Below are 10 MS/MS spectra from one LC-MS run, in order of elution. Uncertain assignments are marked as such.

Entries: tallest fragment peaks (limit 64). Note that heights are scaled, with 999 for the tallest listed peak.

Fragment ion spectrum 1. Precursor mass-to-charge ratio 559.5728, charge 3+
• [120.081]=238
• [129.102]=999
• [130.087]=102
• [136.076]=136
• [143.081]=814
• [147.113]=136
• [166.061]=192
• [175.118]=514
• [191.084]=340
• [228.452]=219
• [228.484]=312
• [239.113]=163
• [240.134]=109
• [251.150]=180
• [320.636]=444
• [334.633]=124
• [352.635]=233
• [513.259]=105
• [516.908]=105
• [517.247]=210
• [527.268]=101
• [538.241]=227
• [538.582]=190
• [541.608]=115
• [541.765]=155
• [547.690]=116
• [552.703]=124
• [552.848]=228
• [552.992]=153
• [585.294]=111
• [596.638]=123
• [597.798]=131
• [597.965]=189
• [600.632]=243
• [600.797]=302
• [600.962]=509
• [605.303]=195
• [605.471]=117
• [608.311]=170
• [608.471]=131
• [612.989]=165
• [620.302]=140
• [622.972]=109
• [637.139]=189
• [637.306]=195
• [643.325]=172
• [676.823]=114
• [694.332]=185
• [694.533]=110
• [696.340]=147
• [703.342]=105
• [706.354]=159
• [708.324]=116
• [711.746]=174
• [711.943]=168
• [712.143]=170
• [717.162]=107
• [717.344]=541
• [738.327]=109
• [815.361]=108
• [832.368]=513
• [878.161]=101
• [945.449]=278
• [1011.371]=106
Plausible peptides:
1. HM[+15.9949]M[+15.9949]YHLDGNSHFR: 0.90
Share of listed intensity explained: 19%
Order not shown by the fragments: H1-Y4, G8-F12
Marked peaks:
* 175.118 = y1
* 717.344 = y6
* 832.368 = y7
* 945.449 = y8
* 541.765 = y9^2
* 538.241 = p-CH4SO^3
* 120.081 = Imm-F
* 136.076 = Imm-Y

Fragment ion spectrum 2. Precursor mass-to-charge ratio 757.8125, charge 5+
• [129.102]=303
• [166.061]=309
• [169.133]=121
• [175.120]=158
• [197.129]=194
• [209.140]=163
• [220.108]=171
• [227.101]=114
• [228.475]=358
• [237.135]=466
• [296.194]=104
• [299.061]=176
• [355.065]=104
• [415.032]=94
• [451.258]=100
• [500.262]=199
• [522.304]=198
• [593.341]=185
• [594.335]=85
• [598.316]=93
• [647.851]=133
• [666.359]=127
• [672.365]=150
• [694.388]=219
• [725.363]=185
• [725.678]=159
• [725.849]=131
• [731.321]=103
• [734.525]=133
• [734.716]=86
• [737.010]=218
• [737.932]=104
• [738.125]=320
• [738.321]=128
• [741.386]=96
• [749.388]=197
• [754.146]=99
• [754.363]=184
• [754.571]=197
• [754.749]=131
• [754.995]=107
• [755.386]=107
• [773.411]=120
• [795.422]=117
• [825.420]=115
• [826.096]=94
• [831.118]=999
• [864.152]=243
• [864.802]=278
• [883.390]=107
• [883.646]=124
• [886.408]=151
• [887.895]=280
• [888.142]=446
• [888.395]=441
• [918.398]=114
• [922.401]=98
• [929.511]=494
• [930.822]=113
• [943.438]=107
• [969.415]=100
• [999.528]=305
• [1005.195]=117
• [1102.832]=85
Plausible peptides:
1. NRSSVKTPEPVVPTAPELRPSTSTDRPVTPKPTSR: 0.60
2. something else: 0.40
Marked peaks:
* 175.120 = y1
* 831.118 = y23^3
* 864.152 = y24^3
* 929.511 = y26^3
* 773.411 = b7
* 999.528 = b9
* 500.262 = b9^2
* 598.316 = b11^2
* 647.851 = b12^2
* 593.341 = int. PELRP

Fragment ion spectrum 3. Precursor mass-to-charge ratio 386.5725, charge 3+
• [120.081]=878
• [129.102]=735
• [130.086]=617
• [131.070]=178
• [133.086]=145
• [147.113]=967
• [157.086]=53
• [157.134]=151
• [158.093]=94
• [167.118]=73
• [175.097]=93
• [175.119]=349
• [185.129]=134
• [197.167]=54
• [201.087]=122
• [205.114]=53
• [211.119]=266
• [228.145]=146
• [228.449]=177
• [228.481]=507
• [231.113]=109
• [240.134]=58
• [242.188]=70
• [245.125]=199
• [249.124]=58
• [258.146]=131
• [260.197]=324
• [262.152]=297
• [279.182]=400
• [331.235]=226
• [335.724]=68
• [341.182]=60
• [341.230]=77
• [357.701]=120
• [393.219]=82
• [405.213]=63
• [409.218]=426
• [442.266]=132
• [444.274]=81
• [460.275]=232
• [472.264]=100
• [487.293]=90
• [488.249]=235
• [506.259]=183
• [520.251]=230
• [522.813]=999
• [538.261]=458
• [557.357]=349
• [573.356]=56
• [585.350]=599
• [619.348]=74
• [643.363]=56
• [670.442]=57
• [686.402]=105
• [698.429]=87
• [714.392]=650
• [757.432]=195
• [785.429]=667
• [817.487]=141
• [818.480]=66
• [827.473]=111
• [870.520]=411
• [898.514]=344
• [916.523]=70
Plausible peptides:
1. IARPFIEALK: 0.99
Share of listed intensity explained: 54%
Order not shown by the fragments: P4-F5
Marked peaks:
* 147.113 = y1
* 260.197 = y2
* 331.235 = y3
* 460.275 = y4
* 573.356 = y5
* 817.487 = y7
* 487.293 = y8^2
* 522.813 = y9^2
* 185.129 = b2
* 341.230 = b3
* 585.350 = b5
* 698.429 = b6
* 827.473 = b7
* 898.514 = b8
* 129.102 = y1-H2O
* 130.086 = y1-NH3
* 242.188 = y2-H2O
* 442.266 = y4-H2O
* 167.118 = b2-H2O
* 157.134 = a2
* 557.357 = a5
* 670.442 = a6
* 870.520 = a8
* 201.087 = int. EA
* 228.145 = int. AR
* 472.264 = int. ARPF
* 120.081 = Imm-F
Probably co-isolated: KEFTLEFSR, 3+, precursor 386.20. Ions: y1 175.119, b2 258.146, y2 262.152, b3 405.213, y3 409.218, b4 506.259, y4 538.261, b5 619.348

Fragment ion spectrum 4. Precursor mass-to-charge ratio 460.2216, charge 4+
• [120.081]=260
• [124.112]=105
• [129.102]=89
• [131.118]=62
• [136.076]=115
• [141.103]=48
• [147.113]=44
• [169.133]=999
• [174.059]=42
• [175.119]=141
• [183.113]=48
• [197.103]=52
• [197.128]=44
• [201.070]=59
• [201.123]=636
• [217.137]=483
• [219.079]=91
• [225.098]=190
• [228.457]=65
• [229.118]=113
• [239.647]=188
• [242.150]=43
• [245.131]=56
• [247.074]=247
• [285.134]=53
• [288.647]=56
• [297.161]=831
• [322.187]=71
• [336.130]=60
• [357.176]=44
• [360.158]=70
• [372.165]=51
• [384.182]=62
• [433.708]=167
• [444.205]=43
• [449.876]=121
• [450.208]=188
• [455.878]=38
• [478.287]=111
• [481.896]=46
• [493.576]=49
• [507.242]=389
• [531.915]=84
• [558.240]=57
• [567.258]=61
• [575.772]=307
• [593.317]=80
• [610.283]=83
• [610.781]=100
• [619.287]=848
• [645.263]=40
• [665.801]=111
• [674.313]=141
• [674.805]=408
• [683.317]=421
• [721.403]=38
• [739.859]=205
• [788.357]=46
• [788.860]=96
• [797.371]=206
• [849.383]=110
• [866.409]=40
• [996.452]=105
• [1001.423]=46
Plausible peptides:
1. LMDLQSHFGTDDRFR: 0.99
Share of listed intensity explained: 76%
Order not shown by the fragments: L1-M2, G9-D11
Marked peaks:
* 175.119 = y1
* 322.187 = y2
* 478.287 = y3
* 239.647 = y3^2
* 593.317 = y4
* 297.161 = y4^2
* 866.409 = y7
* 433.708 = y7^2
* 507.242 = y8^2
* 575.772 = y9^2
* 384.182 = y9^3
* 619.287 = y10^2
* 683.317 = y11^2
* 455.878 = y11^3
* 739.859 = y12^2
* 493.576 = y12^3
* 797.371 = y13^2
* 531.915 = y13^3
* 245.131 = b2
* 360.158 = b3
* 288.647 = y4-NH3^2
* 849.383 = y7-NH3
* 996.452 = y8-NH3
* 567.258 = y9-NH3^2
* 610.283 = y10-H2O^2
* 610.781 = y10-NH3^2
* 674.313 = y11-H2O^2
* 674.805 = y11-NH3^2
* 788.860 = y13-NH3^2
* 217.137 = a2
* 197.103 = int. SH-CO
* 201.123 = int. DL-CO
* 219.079 = int. MD-CO
* 225.098 = int. SH
* 229.118 = int. DL
* 242.150 = int. LQ
* 247.074 = int. MD
* 285.134 = int. HF
* 357.176 = int. DLQ
* 372.165 = int. SHF
* 444.205 = int. DLQS
* 120.081 = Imm-F

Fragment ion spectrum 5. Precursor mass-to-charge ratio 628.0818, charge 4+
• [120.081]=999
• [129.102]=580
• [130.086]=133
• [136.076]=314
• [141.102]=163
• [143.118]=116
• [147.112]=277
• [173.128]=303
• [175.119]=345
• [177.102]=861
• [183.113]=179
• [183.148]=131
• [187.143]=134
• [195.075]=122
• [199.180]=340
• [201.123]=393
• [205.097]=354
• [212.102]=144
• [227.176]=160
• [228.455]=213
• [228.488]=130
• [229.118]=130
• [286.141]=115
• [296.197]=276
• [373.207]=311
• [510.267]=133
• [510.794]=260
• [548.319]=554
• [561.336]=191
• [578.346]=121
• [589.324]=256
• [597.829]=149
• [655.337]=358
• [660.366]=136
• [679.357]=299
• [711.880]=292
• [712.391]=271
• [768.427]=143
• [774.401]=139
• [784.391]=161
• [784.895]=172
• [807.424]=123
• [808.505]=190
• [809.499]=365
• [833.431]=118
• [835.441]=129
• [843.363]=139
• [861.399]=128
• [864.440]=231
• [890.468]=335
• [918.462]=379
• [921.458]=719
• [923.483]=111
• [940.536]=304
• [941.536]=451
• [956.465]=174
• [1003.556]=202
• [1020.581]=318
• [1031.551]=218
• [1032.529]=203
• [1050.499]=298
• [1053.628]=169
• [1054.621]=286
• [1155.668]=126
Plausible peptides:
1. LSETEDSVIIIDSSPTALKHPEK: 0.90
Share of listed intensity explained: 27%
Order not shown by the fragments: L1-S2, E3-I9, P15-K19, P21-E22
Marked peaks:
* 147.112 = y1
* 373.207 = y3
* 510.267 = y4
* 1020.581 = y9
* 510.794 = y9^2
* 597.829 = y11^2
* 655.337 = y12^2
* 711.880 = y13^2
* 768.427 = y14^2
* 201.123 = b2
* 129.102 = y1-H2O
* 130.086 = y1-NH3
* 1003.556 = y9-NH3
* 183.113 = b2-H2O
* 843.363 = b8-H2O
* 956.465 = b9-H2O
* 173.128 = a2
* 286.141 = int. SPT

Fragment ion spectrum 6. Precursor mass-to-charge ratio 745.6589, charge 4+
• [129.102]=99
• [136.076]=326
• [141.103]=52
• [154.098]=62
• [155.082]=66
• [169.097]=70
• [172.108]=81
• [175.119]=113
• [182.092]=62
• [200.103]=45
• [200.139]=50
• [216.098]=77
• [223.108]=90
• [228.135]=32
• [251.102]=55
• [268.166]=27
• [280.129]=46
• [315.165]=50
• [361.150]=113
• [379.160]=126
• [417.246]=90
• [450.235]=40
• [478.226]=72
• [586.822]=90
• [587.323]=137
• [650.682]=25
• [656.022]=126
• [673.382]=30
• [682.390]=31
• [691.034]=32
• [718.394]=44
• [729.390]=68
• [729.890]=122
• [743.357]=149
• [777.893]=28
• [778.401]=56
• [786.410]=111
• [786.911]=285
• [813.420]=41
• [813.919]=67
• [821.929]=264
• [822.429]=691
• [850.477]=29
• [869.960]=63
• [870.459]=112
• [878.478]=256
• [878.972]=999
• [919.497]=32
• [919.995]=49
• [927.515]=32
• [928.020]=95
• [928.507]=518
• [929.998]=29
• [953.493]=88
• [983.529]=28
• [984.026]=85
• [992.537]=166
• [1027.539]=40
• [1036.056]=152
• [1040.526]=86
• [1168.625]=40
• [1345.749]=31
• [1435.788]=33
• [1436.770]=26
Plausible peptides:
1. QAPAPTVIRDPPSITPAVKSPLPGPSEEK: 0.60
2. something else: 0.40
Marked peaks:
* 743.357 = y7
* 953.493 = y9
* 1040.526 = y10
* 1168.625 = y11
* 1435.788 = y14
* 718.394 = y14^2
* 927.515 = y27^3
* 200.103 = b2
* 129.102 = y1-H2O
* 182.092 = b2-H2O
* 280.129 = b3-NH3
* 172.108 = a2

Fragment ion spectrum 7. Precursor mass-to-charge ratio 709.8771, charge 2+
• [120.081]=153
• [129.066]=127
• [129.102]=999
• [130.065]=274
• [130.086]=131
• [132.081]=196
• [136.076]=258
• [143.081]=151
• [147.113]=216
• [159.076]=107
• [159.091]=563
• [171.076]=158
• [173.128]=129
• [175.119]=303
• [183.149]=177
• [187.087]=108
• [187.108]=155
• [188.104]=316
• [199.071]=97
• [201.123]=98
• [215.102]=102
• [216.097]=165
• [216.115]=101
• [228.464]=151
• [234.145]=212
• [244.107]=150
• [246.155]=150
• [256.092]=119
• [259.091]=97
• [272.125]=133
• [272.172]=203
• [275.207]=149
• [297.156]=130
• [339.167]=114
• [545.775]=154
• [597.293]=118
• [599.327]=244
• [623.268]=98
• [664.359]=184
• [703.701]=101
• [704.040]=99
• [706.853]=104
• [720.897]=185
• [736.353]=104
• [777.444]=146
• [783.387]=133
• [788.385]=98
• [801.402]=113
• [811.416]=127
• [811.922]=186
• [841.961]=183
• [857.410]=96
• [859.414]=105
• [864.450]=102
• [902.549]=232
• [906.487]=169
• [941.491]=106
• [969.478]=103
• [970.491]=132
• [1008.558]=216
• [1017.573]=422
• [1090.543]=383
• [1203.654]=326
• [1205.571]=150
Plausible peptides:
1. NTWDCGLQILKK: 0.90
Share of listed intensity explained: 31%
Order not shown by the fragments: N1-T2, C5-L10
Marked peaks:
* 147.113 = y1
* 275.207 = y2
* 902.549 = y8
* 1017.573 = y9
* 1203.654 = y10
* 216.097 = b2
* 129.102 = y1-H2O
* 130.086 = y1-NH3
* 199.071 = b2-NH3
* 188.104 = a2
* 159.091 = Imm-W
Probably co-isolated: EEVKEVSIEDTGVDVDPEKLEMESK, 4+, precursor 709.34. Ions: y2 234.145, b2 259.091, y5 623.268, y6 736.353, b7 801.402, y7 864.450, y9 1090.543, y10 1205.571

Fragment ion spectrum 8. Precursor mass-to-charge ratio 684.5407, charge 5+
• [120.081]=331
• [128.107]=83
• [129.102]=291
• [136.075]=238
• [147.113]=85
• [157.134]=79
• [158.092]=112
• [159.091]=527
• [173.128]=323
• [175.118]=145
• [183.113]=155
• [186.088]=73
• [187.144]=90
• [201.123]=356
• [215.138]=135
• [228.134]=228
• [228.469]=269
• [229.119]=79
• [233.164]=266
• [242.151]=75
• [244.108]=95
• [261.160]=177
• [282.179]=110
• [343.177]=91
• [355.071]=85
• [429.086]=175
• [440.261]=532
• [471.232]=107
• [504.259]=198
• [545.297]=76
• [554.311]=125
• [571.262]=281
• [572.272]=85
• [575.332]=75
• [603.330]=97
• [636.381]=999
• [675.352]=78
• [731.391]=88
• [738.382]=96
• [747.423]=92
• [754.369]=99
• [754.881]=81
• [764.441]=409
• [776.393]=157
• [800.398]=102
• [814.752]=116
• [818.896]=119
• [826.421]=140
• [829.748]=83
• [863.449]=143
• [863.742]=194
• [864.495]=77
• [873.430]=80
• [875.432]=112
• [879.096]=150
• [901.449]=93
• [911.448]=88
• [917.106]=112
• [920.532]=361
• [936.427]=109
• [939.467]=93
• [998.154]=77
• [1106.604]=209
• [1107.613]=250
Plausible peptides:
1. VTVQELDGSFNHTLQIEENSLKHDIPCHSK: 0.90
Share of listed intensity explained: 25%
Order not shown by the fragments: V1-T2, V3-L6, D7-L14, E18-K22, H23-I25, P26-S29
Marked peaks:
* 147.113 = y1
* 571.262 = y5
* 936.427 = y8
* 754.369 = y13^2
* 818.896 = y14^2
* 875.432 = y15^2
* 939.467 = y16^2
* 917.106 = y24^3
* 201.123 = b2
* 129.102 = y1-H2O
* 183.113 = b2-H2O
* 282.179 = b3-H2O
* 911.448 = b9-H2O
* 826.421 = b15-H2O^2
* 173.128 = a2
* 120.081 = Imm-F

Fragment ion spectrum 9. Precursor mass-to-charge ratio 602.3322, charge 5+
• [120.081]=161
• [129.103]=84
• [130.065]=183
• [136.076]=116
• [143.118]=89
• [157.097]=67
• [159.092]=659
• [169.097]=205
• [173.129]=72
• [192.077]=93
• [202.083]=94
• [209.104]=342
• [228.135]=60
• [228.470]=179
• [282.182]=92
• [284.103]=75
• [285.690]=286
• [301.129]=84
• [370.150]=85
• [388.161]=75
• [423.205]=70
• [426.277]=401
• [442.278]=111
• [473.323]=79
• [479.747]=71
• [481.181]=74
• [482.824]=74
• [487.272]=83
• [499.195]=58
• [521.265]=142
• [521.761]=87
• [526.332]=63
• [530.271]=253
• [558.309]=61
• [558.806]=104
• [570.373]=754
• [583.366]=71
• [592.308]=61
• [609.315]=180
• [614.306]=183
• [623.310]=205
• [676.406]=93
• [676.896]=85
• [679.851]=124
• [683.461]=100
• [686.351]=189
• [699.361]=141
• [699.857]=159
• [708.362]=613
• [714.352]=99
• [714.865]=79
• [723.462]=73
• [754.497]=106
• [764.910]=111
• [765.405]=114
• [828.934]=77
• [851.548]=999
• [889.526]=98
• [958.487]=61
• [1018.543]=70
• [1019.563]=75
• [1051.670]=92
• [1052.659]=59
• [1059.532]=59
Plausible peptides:
1. AHNGSLQHLTWLGLQWNSLPALPGIRK: 0.99
Share of listed intensity explained: 73%
Order not shown by the fragments: A1-H2, N3-H8, G24-K27
Marked peaks:
* 473.323 = y4
* 570.373 = y5
* 285.690 = y5^2
* 683.461 = y6
* 754.497 = y7
* 851.548 = y8
* 426.277 = y8^2
* 482.824 = y9^2
* 1051.670 = y10
* 526.332 = y10^2
* 583.366 = y11^2
* 676.406 = y12^2
* 209.104 = b2
* 423.205 = b8^2
* 958.487 = b9
* 479.747 = b9^2
* 1059.532 = b10
* 530.271 = b10^2
* 623.310 = b11^2
* 679.851 = b12^2
* 708.362 = b13^2
* 764.910 = b14^2
* 828.934 = b15^2
* 129.103 = y1-H2O
* 521.265 = b10-H2O^2
* 521.761 = b10-NH3^2
* 614.306 = b11-H2O^2
* 699.361 = b13-H2O^2
* 699.857 = b13-NH3^2
* 169.097 = int. PA
* 202.083 = int. NS
* 282.182 = int. LPA
* 301.129 = int. WN
* 370.150 = int. WNS-H2O
* 388.161 = int. WNS
* 159.092 = Imm-W
* 765.405 = b14^2+i

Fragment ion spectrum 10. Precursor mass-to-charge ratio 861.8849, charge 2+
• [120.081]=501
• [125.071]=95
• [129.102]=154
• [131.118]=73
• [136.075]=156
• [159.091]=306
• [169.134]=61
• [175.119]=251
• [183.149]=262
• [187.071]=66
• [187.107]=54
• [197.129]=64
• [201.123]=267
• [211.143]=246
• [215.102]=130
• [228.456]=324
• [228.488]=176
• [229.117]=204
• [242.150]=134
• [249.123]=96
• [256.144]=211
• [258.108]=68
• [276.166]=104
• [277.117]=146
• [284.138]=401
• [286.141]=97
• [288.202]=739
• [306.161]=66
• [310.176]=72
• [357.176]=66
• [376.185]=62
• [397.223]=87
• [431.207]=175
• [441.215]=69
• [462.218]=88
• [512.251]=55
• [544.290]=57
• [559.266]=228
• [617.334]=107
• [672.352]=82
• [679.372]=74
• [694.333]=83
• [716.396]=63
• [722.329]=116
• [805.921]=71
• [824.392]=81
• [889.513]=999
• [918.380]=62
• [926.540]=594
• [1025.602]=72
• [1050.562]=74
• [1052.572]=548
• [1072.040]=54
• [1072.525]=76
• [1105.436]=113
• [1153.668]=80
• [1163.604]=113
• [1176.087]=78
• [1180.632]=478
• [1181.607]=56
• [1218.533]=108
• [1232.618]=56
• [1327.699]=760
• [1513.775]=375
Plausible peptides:
1. DLFELDDDFTAMYK: 0.90
Share of listed intensity explained: 14%
Order not shown by the fragments: D1-L2, L5-T10, Y13-K14
Marked peaks:
* 310.176 = y2
* 441.215 = y3
* 512.251 = y4
* 1218.533 = y10
* 229.117 = b2
* 376.185 = b3
* 129.102 = y1-H2O
* 201.123 = a2
* 120.081 = Imm-F
* 136.075 = Imm-Y
Probably co-isolated: IPWFQYPIIYDIR, 2+, precursor 862.46. Ions: y1 175.119, b2 211.143, y2 288.202, b3 397.223, b4 544.290, b5 672.352, y5 679.372, y7 889.513, y8 1052.572, y9 1180.632, y10 1327.699, y11 1513.775

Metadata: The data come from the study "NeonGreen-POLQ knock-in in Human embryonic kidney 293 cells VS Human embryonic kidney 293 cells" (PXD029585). Species: Homo sapiens. Recorded for this sample: strain: HEK-293T; material: nuclear extract; extract: mNeonGreen-Trap immunoprecipitation. Protein digestion was performed with trypsin. Spectra from Orbitrap Exploris 480, fragmentation method HCD.